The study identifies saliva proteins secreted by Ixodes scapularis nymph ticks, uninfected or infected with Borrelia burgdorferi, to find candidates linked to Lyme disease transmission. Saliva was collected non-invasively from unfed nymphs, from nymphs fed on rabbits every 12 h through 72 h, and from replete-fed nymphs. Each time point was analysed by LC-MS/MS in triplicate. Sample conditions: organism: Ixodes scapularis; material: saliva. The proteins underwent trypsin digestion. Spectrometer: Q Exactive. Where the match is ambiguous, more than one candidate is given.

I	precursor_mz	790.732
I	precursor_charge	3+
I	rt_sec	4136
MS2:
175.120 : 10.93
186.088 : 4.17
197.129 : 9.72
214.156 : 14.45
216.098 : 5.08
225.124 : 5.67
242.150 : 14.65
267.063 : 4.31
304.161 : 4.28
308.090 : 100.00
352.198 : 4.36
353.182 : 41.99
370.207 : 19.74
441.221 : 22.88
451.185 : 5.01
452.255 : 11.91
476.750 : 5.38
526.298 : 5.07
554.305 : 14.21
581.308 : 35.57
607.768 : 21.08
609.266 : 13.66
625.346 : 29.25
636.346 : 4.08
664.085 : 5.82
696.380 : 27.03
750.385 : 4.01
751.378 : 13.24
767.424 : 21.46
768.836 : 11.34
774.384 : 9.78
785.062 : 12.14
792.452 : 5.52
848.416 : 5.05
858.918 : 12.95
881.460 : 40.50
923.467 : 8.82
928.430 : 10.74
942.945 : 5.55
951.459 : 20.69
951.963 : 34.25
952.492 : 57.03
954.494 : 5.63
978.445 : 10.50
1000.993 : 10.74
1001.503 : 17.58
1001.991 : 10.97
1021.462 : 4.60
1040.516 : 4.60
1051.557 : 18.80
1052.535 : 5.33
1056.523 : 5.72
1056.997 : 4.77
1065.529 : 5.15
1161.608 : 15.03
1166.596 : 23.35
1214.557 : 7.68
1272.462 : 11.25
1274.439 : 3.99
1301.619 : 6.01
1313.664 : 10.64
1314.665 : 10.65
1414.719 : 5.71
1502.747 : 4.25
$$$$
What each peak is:
175.12,y1
186.09,GQ internal
214.16,a2
216.10,QS internal
225.12,b2-NH3
242.15,b2
304.16,y2
352.20,b3-H2O
353.18,b3-NH3
370.21,b3
441.22,y3
451.19,STFD internal
452.26,b4-NH3
476.75,y9(2+)
526.30,b5
554.31,y4
625.35,y5
636.35,b6-H2O
696.38,y6
750.39,y7-NH3
751.38,y14(2+)
767.42,y7
785.06,parent-NH3(3+)
858.92,y16(2+)
881.46,y8
942.95,y18-NH3(2+)
951.46,y18(2+)
951.96,y18(2+) 13C
952.49,y9
1000.99,y19(2+)
1001.50,y19(2+) 13C
1040.52,b10-NH3
1051.56,y10
1056.52,y20-NH3(2+)
1166.60,y11
1301.62,b12-H2O
1313.66,y12
1314.67,y12 13C
1414.72,y13
Suggested sequence: QLQVGQSQSTFDVANAAAIHER [confident, 99%]
Mods: none
Formula: C100H160N32O35
Calculated mass: 2369.1724 Da
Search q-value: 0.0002